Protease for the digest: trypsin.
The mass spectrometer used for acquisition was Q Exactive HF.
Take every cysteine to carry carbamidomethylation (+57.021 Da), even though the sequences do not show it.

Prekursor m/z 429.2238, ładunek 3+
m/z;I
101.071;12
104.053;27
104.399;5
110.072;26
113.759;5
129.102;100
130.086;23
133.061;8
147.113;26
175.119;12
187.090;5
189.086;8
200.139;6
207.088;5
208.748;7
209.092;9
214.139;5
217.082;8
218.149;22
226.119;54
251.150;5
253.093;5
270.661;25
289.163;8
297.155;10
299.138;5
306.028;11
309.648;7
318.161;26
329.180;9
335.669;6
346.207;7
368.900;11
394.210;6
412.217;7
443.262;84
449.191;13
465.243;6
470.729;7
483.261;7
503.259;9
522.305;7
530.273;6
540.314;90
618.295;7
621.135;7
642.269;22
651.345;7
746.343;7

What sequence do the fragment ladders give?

The precursor, m/z 429.2238 with charge state 3+, has neutral mass 1284.650 Da.

y-ion series, C-terminus onward, starting at 19.018 (water plus a proton):
y1 147.113: +128.095 = K
y2 218.149: +71.036 = A
y3 346.207: +128.058 = Q
y4 443.262: +97.055 = P
y5 540.314: +97.052 = P
Going from the last y ion to the whole peptide (MH+): 745.34 = a gap, not read here

b fragments, read from the N-terminus, starting with one proton (1.007):
b? 503.259: +502.252 = a gap, not read here
b? 618.295: +115.036 = D
b? 746.343: +128.048 = Q

The steps fix [502.252 Da]DQPPQAK, where a mass stands for residues that they leave open.

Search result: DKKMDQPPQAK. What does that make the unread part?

502.252: DKKM, 502.257 by calculation
The whole peptide comes to 1284.650 Da, against 1284.650 measured.

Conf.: 99%
Explained peaks: 101.071 -> immonium Q, 104.053 -> immonium M, 129.102 -> y1-H2O, 130.086 -> y1-NH3, 147.113 -> y1, 200.139 -> y2-H2O, 218.149 -> y2, 226.119 -> b2-H2O, 270.661 -> y5(2+), 297.155 -> int PQA, 309.648 -> b5(2+), 329.180 -> y3-NH3, 346.207 -> y3, 394.210 -> int PPQA, 443.262 -> y4, 470.729 -> b8(2+), 503.259 -> b4, 540.314 -> y5, 618.295 -> b5, 651.345 -> y6-NH3, 746.343 -> b6